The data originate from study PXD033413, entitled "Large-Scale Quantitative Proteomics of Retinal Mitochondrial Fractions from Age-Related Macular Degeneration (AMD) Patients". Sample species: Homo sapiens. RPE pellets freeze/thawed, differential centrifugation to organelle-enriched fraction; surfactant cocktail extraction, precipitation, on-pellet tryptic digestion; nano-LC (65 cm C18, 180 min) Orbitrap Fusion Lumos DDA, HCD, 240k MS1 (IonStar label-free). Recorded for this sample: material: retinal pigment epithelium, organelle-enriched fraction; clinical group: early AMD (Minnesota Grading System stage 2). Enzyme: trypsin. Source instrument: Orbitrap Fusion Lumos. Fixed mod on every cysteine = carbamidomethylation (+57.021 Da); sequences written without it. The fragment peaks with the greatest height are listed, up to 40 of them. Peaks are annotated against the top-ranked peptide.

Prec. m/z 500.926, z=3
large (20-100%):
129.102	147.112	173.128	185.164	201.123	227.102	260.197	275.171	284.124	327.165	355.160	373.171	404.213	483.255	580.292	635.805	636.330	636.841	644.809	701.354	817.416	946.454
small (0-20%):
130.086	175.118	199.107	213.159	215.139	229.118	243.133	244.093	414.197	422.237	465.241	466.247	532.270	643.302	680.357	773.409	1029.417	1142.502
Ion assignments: 185.164 = a2 | 129.102 = y1-H2O | 147.112 = y1 | 701.354 = y11++ | 644.809 = y10++ | 946.454 = y7 | 260.197 = y2 | 635.805 = y10-H2O++ | 817.416 = y6 | 580.292 = y9++ | 213.159 = b2 | 680.357 = y5 | 130.086 = y1-NH3
Shortlist:
#1 VLENVEHYQELK	99%
Elemental formula: C67H105N17O22; Calculated mass: 1499.7620 Da; Explained intensity: 36%; Backbone bonds with an ion: 8 of 11; Protein: Alpha-1,3/1,6-mannosyltransferase ALG2 (ALG2, Q9H553); Residues: 274-285; Taxon: Homo sapiens; Measured neutral mass: 1499.756 Da; Residues whose order the peaks leave open: N4-V5, Y8-E10